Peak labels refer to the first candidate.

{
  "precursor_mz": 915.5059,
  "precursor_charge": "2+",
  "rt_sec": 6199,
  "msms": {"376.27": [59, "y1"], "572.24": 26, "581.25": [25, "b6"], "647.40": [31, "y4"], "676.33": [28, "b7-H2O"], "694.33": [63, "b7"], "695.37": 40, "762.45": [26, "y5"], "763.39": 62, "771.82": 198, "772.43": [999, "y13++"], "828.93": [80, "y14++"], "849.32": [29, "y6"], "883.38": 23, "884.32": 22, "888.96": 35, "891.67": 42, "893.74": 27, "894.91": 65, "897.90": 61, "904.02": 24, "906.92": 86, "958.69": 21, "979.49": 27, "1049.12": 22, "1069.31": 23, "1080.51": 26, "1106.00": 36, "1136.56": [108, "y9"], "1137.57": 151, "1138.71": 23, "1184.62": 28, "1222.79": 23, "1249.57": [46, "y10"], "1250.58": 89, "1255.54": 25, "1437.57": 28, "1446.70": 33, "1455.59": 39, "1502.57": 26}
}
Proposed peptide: SSLPPVLGTESDATVK(+229.16)
Certainty: 99%
Molecular formula: C77[13C]4H137N18[15N]O28; Calculated mass: 1828.9985 Da; Precursor mass error: -0.7 ppm; Explained intensity: 53%; Organism: Homo sapiens; Precursor neutral mass: 1828.997 Da; Residues whose order the peaks leave open: P4-V6, G8-E10, A13-V15

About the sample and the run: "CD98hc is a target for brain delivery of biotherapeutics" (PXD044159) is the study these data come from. Source organism: Homo sapiens. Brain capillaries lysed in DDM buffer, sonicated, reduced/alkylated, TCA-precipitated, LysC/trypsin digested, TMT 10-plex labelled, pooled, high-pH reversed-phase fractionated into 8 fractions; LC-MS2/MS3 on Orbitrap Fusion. Proteolytic enzyme: trypsin. Note that the data were acquired on Orbitrap Fusion with CID fragmentation. Fragment tolerance: 0.5 m/z.